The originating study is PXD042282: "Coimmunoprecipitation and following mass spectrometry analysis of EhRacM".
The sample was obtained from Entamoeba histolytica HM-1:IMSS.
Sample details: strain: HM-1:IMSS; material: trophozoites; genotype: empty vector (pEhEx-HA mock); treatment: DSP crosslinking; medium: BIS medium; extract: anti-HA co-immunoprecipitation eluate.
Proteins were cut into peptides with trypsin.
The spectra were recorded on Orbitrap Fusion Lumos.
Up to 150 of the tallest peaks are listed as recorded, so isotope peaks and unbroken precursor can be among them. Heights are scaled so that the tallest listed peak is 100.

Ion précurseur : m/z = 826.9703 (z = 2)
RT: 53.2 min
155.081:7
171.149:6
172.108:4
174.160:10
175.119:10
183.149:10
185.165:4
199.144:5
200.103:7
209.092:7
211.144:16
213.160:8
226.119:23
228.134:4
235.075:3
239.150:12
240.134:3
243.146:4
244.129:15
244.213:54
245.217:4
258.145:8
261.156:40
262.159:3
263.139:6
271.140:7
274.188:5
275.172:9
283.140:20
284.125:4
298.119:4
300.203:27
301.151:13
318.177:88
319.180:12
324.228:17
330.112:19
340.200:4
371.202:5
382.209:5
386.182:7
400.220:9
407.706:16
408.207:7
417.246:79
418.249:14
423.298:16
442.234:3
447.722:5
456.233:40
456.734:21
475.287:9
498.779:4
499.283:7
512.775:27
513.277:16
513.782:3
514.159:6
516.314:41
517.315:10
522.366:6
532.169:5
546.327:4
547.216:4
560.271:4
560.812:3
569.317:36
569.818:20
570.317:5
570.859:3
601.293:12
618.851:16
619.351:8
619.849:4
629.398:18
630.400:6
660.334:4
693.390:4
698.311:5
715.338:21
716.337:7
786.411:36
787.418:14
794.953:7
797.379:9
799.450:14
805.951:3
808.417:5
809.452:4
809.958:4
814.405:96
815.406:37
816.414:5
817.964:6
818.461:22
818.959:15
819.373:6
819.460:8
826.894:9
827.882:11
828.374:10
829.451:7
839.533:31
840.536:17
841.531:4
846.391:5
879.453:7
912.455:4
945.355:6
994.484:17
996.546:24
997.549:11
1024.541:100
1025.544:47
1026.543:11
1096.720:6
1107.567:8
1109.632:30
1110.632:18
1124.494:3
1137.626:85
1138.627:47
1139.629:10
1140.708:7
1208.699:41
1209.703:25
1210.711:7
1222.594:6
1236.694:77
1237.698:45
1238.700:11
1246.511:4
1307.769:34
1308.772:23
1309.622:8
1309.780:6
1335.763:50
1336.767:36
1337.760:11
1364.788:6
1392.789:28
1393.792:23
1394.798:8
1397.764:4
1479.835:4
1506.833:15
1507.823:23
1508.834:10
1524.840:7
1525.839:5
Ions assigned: [(261.156, "y2 +NK"), (318.177, "y3 +G"), (417.246, "y4 +V"), (516.314, "y5 +V"), (629.398, "y6 +I"), (839.533, "y8 +PI"), (1397.764, "y13"), (371.202, "b3 +VRD"), (601.293, "b5 +TE"), (715.338, "b6 +N"), (814.405, "b7 +V"), (407.706, "b7^2"), (456.233, "b8^2 +P"), (1024.541, "b9 +I"), (512.775, "b9^2"), (1137.626, "b10 +I"), (569.317, "b10^2"), (1236.694, "b11 +V"), (618.851, "b11^2"), (1335.763, "b12 +V"), (1392.789, "b13 +G"), (1506.833, "b14 +N"), (243.146, "y2-18"), (244.129, "y2-17"), (301.151, "y3-17"), (400.220, "y4-17"), (499.283, "y5-17"), (239.150, "b2-17"), (698.311, "b6-17"), (797.379, "b7-17"), (447.722, "b8-17^2"), (786.411, "a7"), (996.546, "a9"), (1109.632, "a10"), (1208.699, "a11"), (1307.769, "a12"), (1364.788, "a13"), (817.964, "parent-18^2"), (818.461, "parent-17^2"), (171.149, "int(VV-28)"), (183.149, "int(PI-28)"), (185.165, "int(IV-28)"), (199.144, "int(VV)"), (211.144, "int(PI)"), (213.160, "int(IV)"), (271.140, "int(VGN)"), (324.228, "int(PII)"), (423.298, "int(VPII)"), (522.366, "int(PIIVV)"), (262.159, "y2 isotope"), (319.180, "y3 isotope"), (408.207, "b7^2 isotope"), (418.249, "y4 isotope"), (456.734, "b8^2 isotope"), (513.277, "b9^2 isotope"), (513.782, "b9^2 2nd isotope"), (517.315, "y5 isotope"), (569.818, "b10^2 isotope"), (570.317, "b10^2 2nd isotope"), (619.351, "b11^2 isotope"), (619.849, "b11^2 2nd isotope"), (630.400, "y6 isotope"), (716.337, "b6 isotope"), (787.418, "a7 isotope"), (815.406, "b7 isotope"), (816.414, "b7 2nd isotope"), (818.959, "parent-17^2 isotope"), (819.460, "parent-17^2 2nd isotope"), (840.536, "y8 isotope"), (997.549, "a9 isotope"), (1025.544, "b9 isotope"), (1026.543, "b9 2nd isotope"), (1110.632, "a10 isotope"), (1138.627, "b10 isotope"), (1139.629, "b10 2nd isotope"), (1209.703, "a11 isotope"), (1210.711, "a11 2nd isotope"), (1237.698, "b11 isotope"), (1238.700, "b11 2nd isotope"), (1308.772, "a12 isotope"), (1309.780, "a12 2nd isotope"), (1336.767, "b12 isotope"), (1337.760, "b12 2nd isotope"), (1393.792, "b13 isotope"), (1394.798, "b13 2nd isotope")]
Peptide candidates:
* VRDTENVPIIVVGNK: near certain
PTMs: none
Theoretical neutral mass: 1651.9257 Da
Mass error: +0.2 ppm
Cleavages seen: 12 of 14
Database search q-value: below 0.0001
Protein match: Ras family GTPase (EHI_058090, C4M8B0)
Species: Entamoeba histolytica